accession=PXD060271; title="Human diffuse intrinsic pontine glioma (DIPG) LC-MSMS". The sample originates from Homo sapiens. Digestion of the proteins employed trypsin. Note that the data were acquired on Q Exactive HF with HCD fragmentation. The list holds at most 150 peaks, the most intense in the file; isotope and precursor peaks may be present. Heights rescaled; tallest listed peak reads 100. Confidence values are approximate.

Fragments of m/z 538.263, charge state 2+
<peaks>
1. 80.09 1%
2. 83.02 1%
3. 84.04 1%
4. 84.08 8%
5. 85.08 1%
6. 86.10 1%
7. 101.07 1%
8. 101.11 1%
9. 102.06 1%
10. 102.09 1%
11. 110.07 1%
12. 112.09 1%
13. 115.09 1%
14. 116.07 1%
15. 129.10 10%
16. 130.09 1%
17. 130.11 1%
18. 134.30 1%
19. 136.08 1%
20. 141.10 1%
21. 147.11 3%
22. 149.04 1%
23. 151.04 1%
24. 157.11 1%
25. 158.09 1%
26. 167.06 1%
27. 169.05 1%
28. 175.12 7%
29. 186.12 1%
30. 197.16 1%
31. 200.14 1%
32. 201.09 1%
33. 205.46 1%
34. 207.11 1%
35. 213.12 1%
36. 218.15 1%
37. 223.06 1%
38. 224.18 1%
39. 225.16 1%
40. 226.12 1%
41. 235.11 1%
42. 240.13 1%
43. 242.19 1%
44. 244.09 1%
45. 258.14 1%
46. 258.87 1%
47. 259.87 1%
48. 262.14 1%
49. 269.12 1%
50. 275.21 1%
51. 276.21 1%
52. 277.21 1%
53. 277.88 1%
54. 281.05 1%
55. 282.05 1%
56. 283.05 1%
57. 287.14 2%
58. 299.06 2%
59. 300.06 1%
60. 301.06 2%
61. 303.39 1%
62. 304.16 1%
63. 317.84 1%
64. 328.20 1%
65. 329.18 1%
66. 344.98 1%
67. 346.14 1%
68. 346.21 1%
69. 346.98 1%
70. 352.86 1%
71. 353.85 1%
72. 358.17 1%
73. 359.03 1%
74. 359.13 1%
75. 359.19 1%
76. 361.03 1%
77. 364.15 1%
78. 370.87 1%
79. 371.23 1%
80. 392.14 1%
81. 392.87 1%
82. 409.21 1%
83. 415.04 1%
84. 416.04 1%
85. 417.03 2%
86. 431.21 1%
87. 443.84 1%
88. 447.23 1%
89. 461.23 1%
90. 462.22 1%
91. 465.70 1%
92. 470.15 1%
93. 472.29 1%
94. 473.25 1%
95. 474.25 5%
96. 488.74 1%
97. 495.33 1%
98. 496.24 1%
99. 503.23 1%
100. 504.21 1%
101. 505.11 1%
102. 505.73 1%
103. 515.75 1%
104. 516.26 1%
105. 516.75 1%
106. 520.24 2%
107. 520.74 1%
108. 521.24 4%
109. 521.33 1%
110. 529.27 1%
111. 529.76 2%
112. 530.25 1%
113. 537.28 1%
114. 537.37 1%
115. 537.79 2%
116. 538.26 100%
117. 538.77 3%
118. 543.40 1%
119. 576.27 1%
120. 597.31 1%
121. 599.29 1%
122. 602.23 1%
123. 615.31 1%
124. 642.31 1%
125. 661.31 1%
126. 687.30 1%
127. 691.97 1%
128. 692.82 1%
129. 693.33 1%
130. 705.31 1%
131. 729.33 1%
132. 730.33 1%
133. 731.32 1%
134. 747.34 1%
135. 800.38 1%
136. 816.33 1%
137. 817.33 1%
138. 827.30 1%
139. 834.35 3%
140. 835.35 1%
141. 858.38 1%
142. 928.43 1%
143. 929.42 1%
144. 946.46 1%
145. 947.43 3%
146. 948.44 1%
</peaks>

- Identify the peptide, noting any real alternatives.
  KLEEDDQAK [fairly high]

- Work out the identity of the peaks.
  * 147.11 = y(1)
* 218.15 = y(2)
* 346.21 = y(3)
* 461.23 = y(4)
* 576.27 = y(5)
* 705.31 = y(6)
* 834.35 = y(7)
* 947.43 = y(8)
* 242.19 = b(2)
* 371.23 = b(3)
* 615.31 = b(5)
* 730.33 = b(6)
* 858.38 = b(7)
* 929.42 = b(8)
* 129.10 = y(1)-H2O
* 130.09 = y(1)-NH3
* 200.14 = y(2)-H2O
* 328.20 = y(3)-H2O
* 329.18 = y(3)-NH3
* 687.30 = y(6)-H2O
* 816.33 = y(7)-H2O
* 465.70 = y(8)-NH3 2+
* 224.18 = b(2)-H2O
* 225.16 = b(2)-NH3
* 101.11 = a(1)
* 529.27 = precursor-H2O 2+
* 529.76 = precursor-NH3 2+
* 84.04 = E-H2O immonium
* 84.08 = K-NH3 immonium
* 86.10 = L/I immonium
* 101.07 = Q immonium
* 102.06 = E immonium
* 85.08 = K-NH3 immonium 13C
* 130.11 = y(1)-H2O 13C
* 530.25 = precursor-NH3 2+ 13C
* 817.33 = y(7)-H2O 13C
* 835.35 = y(7) 13C
* 948.44 = y(8) 13C